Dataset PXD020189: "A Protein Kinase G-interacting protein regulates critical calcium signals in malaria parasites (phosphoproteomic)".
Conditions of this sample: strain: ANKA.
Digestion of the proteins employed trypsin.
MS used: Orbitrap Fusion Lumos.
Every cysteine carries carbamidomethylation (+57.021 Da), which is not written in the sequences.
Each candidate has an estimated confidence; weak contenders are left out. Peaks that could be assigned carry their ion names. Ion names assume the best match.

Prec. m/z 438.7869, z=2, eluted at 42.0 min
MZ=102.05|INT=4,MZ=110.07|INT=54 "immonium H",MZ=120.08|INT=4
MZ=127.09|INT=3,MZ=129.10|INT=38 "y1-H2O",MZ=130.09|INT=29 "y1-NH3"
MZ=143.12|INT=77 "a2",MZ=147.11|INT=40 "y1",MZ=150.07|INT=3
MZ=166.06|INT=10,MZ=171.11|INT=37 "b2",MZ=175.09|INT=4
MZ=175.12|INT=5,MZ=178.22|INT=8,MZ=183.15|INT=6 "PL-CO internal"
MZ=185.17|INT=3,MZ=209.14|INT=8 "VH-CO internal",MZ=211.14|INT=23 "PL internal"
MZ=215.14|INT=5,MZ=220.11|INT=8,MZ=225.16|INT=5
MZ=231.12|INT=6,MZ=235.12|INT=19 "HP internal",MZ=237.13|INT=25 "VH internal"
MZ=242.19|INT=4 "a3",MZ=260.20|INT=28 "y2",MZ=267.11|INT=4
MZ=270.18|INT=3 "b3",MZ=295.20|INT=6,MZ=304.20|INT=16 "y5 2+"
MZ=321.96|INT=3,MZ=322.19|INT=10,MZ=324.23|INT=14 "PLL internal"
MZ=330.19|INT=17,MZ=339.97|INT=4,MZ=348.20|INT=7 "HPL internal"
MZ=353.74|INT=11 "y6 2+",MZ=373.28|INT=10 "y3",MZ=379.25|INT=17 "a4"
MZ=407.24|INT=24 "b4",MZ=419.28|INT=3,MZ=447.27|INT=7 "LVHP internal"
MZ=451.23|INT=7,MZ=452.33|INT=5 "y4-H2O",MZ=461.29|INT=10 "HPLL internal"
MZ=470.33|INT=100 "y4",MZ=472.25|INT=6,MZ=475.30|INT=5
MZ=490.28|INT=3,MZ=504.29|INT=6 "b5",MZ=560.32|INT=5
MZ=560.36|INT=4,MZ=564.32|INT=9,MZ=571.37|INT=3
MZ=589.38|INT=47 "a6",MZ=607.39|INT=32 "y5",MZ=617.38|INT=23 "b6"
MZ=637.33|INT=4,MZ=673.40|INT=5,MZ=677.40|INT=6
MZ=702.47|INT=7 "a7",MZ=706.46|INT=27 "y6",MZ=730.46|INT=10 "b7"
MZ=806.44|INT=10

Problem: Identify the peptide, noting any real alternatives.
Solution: GLVHPLLK
Certainty: 99%

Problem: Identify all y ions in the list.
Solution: y1, y2, y3, y4, y5 and y6.

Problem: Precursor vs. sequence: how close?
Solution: That is an error of 0.0 ppm, since the calculated m/z is 438.7869.